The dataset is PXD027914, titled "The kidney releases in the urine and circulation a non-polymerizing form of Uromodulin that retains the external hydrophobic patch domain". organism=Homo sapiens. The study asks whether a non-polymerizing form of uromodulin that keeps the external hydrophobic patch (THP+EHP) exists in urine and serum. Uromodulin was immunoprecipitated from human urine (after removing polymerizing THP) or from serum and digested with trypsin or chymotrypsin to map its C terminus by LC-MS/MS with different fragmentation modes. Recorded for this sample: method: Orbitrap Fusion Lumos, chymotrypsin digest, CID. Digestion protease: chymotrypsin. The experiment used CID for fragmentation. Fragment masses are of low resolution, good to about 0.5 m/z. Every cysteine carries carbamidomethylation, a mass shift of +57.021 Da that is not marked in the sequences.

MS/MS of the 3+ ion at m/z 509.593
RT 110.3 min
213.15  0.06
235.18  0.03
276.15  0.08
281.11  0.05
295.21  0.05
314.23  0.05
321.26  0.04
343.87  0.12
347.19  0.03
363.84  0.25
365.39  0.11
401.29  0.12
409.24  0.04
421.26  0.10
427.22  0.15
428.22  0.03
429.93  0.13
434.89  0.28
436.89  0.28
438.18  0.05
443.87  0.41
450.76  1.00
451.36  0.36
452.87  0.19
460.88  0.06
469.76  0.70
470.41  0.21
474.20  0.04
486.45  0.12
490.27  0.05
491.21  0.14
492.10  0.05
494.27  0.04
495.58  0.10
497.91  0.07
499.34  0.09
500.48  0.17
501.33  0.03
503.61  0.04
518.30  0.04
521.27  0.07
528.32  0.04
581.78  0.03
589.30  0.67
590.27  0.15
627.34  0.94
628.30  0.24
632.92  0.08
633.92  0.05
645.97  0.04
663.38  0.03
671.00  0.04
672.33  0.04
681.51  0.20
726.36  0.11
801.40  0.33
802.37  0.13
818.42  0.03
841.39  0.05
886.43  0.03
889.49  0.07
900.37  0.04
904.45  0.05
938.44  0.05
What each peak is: 627.34 is y5; 726.36 is y6 +V; 363.84 is y6^2; 841.39 is y7 +D; 421.26 is y7^2; 938.44 is y8 +P; 469.76 is y8^2; 632.92 is y11^2 +RVA; 518.30 is b4; 589.30 is b5 +A; 295.21 is b5^2; 343.87 is b6^2 +P; 801.40 is b7 +D; 900.37 is b8 +V; 450.76 is b8^2; 581.78 is b10^2 +DF; 645.97 is b11^2 +K; 681.51 is b12^2 +A; 347.19 is y3-H2O; 494.27 is y4-H2O; 499.34 is b9-H2O^2; 235.18 is a2; 490.27 is a4; 401.29 is b7^2 or b3-H2O; 590.27 is b5 isotope; 628.30 is y5 isotope; 802.37 is b7 isotope
Peptide matches:
- DFRVAPDVDFKAF, probability 0.99
PTMs: none
Molecular formula: C72H103N17O20
Theoretical neutral mass: 1525.7565 Da
Matched intensity: 60%
Protein match: Aminoacylase-1 (ACY1, Q03154)
Taxon: Homo sapiens
Precursor neutral mass: 1525.757 Da